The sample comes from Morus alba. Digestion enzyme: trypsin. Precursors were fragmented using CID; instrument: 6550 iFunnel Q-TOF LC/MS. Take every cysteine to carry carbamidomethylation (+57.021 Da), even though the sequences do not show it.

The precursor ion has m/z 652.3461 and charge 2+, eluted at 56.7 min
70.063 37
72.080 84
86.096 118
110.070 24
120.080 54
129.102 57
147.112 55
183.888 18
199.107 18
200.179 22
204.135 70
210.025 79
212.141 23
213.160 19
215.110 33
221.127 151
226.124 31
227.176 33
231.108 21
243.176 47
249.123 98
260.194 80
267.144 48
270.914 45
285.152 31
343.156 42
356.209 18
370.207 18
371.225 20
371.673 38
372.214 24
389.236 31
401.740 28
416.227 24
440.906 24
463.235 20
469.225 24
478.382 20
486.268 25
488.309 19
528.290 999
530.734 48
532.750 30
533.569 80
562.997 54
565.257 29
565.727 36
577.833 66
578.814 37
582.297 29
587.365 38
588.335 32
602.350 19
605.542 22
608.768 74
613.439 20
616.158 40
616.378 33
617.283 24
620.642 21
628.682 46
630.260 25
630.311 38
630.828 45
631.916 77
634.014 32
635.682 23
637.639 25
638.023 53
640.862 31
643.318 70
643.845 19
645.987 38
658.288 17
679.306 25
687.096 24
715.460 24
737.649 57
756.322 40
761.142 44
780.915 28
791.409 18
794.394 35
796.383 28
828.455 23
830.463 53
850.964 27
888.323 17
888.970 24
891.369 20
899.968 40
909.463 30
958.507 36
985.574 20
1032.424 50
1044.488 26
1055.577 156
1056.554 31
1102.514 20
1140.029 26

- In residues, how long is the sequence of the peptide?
  Its length is 11 residues.

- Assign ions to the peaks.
  y1 +K = 147.112, y2 +I = 260.194, y3 +E = 389.236, y4 +V = 488.309, y5 +N = 602.350, y7 +DL = 830.463, y8 +Q = 958.507, y9 +P = 1055.577, y9++ = 528.290, y10++ +T = 578.814, b2 +FT = 249.123, b9 = 1044.488, y1-H2O = 129.102, y3-H2O = 371.225, y3-NH3 = 372.214, a2 = 221.127, precursor-NH3++ = 643.845, int(TP) = 199.107, imm(P) = 70.063, imm(V) = 72.080, imm(L/I) = 86.096, imm(F) = 120.080

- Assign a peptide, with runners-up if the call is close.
  FTPQDLNVEIK (99%)

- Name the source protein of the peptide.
  Electron transfer flavoprotein subunit beta (L484_012820, W9R423, Morus notabilis), residues 11 to 21.

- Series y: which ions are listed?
  y1, y2, y3, y4, y5, y7, y8, y9 and y10.